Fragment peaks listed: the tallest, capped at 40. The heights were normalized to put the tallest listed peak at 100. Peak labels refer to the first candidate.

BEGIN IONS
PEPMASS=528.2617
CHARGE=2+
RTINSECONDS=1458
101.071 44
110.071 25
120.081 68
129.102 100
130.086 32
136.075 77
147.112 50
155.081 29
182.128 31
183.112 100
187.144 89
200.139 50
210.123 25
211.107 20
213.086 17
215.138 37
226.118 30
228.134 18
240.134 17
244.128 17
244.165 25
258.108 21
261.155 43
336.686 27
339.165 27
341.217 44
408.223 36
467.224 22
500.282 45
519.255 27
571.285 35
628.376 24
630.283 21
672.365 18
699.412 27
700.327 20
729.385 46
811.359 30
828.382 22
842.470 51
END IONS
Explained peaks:
101.071	a(1)
120.081	F immonium
129.102	y(1)-18
130.086	y(1)-17
136.075	Y immonium
147.112	y(1)
200.139	a(2)
210.123	b(2)-18
211.107	b(2)-17
228.134	b(2)
244.128	y(2)-17
258.108	int(QE)
261.155	y(2)
339.165	b(3)-17
408.223	y(3)
467.224	b(4)-18
519.255	parent-18(2+)
571.285	y(4)
630.283	b(5)-18
700.327	y(5)
811.359	y(6)-17
828.382	y(6)
Leading candidate: QVQEYFNK
Confidence in the match: almost certain
Close rivals: none
PTMs: none; Formula: C48H70N12O15; Calculated monoisotopic mass: 1054.5084 Da; Precursor mass error: +0.5 ppm; Explained intensity: 54%; From protein: Copine-3 (LOC116306838, A0A6P8J042); Protein positions: 511-518; Precursor neutral mass: 1054.509 Da; Residues whose order the peaks leave open: Q1-V2

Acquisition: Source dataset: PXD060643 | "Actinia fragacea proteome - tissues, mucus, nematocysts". The sample under study is from Actinia fragacea. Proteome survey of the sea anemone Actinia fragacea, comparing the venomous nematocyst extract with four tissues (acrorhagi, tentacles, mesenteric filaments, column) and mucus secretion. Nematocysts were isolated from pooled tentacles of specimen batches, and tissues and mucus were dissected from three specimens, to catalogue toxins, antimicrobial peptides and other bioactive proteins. Recorded for this sample: material: nematocysts; extract: SDT buffer protein extract, trypsin digest. The protease here was trypsin. Measurements were performed with Q Exactive HF as the instrument.